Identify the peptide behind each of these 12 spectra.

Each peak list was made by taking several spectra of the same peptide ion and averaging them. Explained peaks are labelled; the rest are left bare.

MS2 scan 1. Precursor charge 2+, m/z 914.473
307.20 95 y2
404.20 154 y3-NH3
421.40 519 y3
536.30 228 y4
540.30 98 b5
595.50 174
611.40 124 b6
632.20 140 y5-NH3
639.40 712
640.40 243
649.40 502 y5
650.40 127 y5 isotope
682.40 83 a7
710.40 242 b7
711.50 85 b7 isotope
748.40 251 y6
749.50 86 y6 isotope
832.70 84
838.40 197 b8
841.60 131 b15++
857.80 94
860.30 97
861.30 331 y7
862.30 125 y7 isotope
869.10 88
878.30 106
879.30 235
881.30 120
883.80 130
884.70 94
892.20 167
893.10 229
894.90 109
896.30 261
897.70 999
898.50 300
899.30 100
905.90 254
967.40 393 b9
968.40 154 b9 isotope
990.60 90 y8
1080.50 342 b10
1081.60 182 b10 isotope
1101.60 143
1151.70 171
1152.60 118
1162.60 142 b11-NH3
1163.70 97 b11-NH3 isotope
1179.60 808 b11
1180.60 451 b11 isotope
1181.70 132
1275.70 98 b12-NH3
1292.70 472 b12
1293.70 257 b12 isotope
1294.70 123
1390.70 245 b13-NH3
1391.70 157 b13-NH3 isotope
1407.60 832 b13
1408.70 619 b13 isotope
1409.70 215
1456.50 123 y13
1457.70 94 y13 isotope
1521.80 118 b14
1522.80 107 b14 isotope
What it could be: {"NRTPAAVQELVLDNC[Carbamidomethyl]K": 0.99}
Calculated mass: 1826.9309 Da
Share of listed intensity explained: 63%
Taxon: Rattus norvegicus

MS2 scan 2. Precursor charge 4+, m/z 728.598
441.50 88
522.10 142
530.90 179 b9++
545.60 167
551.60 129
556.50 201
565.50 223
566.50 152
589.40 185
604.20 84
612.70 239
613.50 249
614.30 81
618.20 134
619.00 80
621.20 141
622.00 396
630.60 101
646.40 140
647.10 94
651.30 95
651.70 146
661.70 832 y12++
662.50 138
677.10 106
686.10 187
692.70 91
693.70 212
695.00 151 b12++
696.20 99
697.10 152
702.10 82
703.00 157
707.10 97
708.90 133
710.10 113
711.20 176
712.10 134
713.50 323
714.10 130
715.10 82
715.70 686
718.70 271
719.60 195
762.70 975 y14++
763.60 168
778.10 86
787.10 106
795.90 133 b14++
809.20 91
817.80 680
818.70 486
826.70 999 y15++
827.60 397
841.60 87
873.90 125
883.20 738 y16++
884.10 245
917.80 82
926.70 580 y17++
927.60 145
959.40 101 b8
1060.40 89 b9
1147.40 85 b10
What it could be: {"YEHANDDNTSLQSDPEGEKIHTGLLK": 0.90}
Calculated mass: 2910.3632 Da
Share of listed intensity explained: 34%

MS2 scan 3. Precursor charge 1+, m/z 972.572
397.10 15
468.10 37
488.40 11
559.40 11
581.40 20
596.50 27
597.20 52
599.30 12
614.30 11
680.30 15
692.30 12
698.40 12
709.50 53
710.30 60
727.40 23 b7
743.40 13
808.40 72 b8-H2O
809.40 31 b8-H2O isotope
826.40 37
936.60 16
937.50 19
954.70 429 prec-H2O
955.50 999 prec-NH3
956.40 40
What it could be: {"QTALAELVK": 0.99}
Calculated mass: 971.5651 Da
Share of listed intensity explained: 77%
Taxon: Rattus norvegicus

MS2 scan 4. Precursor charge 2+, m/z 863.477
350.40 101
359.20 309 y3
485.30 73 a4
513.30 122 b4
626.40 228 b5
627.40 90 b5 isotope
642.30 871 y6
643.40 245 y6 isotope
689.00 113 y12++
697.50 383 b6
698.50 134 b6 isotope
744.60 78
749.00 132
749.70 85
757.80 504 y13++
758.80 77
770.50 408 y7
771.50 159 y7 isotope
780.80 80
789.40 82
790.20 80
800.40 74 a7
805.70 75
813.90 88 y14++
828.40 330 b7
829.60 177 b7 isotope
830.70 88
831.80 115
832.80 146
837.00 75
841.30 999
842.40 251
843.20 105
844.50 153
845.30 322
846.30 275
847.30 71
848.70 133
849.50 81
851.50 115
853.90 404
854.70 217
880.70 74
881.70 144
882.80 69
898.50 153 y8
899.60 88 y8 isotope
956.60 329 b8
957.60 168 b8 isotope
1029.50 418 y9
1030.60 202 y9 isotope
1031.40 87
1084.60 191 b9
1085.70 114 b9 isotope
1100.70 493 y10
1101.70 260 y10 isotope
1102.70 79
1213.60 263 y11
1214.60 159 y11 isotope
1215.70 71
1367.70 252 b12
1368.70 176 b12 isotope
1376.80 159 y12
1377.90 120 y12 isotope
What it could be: {"VLHYLAMQKPADLAR": 0.99}
Calculated mass: 1724.9396 Da
Share of listed intensity explained: 62%
Taxon: Rattus norvegicus

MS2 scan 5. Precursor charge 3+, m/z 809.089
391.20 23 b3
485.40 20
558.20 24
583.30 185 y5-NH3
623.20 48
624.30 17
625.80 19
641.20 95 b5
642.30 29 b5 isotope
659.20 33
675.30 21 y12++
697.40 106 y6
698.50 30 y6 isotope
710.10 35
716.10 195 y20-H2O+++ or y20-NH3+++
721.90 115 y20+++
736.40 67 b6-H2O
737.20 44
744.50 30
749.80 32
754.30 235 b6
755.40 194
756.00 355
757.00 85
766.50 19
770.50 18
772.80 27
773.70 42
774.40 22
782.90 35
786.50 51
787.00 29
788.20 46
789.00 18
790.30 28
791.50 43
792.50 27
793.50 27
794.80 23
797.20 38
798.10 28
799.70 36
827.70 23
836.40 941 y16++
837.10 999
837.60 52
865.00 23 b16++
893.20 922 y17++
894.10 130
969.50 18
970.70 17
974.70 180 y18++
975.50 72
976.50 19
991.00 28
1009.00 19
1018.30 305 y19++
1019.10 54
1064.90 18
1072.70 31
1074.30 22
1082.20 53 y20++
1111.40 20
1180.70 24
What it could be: {"VYQSYLPPGASLHSLDPLQSPR": 0.90}
Calculated mass: 2424.2438 Da
Share of listed intensity explained: 54%
Taxon: Rattus norvegicus

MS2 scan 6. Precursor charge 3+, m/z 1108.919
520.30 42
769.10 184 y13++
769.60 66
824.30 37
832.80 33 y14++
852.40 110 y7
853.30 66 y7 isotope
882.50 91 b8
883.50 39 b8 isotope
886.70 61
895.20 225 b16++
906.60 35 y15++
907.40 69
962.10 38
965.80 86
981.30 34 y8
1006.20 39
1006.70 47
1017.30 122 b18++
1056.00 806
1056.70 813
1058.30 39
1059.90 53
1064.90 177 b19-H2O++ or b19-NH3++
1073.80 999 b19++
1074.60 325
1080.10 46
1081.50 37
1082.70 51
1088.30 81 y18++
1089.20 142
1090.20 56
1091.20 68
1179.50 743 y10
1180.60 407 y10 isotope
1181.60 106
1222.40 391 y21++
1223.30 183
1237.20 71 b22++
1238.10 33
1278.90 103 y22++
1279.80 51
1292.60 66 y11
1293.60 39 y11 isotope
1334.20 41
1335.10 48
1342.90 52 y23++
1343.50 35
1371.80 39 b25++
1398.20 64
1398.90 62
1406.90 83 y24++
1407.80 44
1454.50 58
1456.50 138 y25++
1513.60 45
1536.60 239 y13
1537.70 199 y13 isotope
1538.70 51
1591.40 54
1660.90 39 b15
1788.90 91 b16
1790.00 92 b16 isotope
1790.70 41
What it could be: {"VTNVVQQLPAVHQVFQPFLPTEPTAYWSK": 0.99}
Calculated mass: 3323.7343 Da
Share of listed intensity explained: 57%
Taxon: Rattus norvegicus

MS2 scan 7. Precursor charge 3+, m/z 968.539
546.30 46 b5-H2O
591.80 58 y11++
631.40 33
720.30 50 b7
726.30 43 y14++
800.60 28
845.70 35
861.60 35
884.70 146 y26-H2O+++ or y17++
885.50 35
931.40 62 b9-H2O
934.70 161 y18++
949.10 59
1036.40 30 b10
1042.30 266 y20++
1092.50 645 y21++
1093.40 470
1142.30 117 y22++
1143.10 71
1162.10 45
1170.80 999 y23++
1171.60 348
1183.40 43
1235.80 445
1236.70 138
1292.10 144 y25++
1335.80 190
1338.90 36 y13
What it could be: {"YASLEGVTQSVAVFLGVPFAKPPLGSLR": 0.90}
Calculated mass: 2902.5957 Da
Share of listed intensity explained: 59%
Taxon: Rattus norvegicus

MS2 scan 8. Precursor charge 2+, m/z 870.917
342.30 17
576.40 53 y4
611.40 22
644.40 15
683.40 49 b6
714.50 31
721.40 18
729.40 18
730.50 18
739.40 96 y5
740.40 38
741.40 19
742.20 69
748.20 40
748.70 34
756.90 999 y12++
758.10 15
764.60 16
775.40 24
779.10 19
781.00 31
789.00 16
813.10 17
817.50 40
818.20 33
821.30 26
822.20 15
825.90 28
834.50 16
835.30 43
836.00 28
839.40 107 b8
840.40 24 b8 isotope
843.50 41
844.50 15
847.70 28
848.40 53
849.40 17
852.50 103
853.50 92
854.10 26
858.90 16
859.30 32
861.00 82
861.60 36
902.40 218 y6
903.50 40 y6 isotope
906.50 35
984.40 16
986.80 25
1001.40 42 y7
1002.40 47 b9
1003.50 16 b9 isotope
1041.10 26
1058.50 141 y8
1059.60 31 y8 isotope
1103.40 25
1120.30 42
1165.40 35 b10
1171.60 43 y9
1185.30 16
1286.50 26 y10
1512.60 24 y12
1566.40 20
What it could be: {"VEPEDLGVYYC[Carbamidomethyl]LQR": 0.99}
Calculated mass: 1739.8189 Da
Share of listed intensity explained: 58%

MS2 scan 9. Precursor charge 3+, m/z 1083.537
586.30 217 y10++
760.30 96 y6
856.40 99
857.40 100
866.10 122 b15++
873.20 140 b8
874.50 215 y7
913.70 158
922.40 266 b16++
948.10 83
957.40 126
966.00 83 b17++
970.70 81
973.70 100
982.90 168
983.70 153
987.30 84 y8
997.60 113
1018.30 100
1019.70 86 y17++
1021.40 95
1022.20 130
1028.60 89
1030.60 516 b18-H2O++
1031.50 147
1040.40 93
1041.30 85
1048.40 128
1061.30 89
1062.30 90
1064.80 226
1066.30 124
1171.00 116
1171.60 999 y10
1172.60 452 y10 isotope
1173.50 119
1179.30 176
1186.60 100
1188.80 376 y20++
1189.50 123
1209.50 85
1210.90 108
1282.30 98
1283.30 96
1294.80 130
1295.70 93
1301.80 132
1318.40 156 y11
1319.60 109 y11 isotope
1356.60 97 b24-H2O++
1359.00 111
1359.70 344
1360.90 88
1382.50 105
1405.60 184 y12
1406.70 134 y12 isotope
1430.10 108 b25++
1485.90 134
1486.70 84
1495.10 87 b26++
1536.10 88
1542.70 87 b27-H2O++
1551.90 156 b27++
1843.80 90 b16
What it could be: {"TLSC[Carbamidomethyl]PANEPQIEQDFISFPSINLQQMLK": 0.90}
Calculated mass: 3247.5893 Da
Share of listed intensity explained: 50%
Taxon: Rattus norvegicus

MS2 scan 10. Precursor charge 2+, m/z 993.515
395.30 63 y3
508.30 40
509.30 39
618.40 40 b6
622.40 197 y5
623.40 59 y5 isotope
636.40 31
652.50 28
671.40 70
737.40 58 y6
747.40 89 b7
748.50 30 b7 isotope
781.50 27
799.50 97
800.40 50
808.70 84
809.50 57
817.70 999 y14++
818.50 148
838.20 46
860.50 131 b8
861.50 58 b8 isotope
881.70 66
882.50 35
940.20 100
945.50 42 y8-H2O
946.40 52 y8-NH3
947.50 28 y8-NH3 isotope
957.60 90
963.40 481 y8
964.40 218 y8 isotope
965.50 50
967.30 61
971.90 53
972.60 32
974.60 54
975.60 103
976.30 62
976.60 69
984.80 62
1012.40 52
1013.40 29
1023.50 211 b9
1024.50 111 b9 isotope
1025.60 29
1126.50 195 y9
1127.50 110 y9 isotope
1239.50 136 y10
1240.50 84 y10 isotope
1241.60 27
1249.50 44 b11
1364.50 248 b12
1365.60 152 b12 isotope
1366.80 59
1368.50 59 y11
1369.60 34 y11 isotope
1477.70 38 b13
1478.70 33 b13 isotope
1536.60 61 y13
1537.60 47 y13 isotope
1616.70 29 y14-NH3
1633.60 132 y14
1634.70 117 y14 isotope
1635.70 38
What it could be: {"Q[Gln->pyro-Glu]LKPPAELYPEDINTFK": 0.99}
Calculated mass: 1985.0146 Da
Share of listed intensity explained: 71%

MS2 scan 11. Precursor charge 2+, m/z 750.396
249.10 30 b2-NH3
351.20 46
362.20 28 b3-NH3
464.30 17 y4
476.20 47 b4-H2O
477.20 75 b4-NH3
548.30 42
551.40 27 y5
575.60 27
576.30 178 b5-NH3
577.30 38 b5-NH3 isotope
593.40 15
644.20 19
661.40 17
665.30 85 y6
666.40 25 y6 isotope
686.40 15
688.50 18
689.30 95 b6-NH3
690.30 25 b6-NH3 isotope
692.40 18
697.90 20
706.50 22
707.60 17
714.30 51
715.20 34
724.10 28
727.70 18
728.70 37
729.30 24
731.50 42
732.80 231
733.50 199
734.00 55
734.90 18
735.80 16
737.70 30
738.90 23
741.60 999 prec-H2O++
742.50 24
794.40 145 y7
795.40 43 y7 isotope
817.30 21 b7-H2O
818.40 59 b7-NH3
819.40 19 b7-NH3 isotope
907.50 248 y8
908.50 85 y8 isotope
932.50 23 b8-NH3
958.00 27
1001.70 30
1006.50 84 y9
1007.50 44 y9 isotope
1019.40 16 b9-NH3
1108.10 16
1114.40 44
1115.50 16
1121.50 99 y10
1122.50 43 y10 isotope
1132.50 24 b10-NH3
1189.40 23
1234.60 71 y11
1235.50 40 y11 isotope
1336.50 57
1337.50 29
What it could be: {"QHIDVLENSLGFK": 0.99}
Calculated mass: 1498.7780 Da
Share of listed intensity explained: 67%
Taxon: Rattus norvegicus

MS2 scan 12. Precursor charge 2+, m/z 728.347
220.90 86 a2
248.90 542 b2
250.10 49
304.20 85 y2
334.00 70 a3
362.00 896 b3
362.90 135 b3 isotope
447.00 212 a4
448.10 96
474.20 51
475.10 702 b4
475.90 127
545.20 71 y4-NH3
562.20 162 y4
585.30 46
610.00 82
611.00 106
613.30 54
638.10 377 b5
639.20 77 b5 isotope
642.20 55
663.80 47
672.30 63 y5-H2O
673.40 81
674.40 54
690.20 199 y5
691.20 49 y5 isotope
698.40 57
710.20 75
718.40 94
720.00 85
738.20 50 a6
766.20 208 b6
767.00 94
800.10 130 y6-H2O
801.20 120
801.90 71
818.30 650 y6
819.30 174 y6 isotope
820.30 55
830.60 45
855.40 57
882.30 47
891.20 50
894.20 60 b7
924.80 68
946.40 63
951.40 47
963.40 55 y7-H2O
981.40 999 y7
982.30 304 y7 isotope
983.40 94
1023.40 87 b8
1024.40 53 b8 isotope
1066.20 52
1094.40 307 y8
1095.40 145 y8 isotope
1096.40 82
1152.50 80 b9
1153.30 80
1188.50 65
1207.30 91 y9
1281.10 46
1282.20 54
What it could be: {"Q[Gln->pyro-Glu]HLLYQQEEER": 0.99}
Calculated mass: 1454.6790 Da
Share of listed intensity explained: 75%
Taxon: Rattus norvegicus

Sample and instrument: This sample is of Rattus norvegicus origin. Tandem mass spectra were obtained by CID. Fragments were measured at unit resolution, so match them within 0.5 m/z.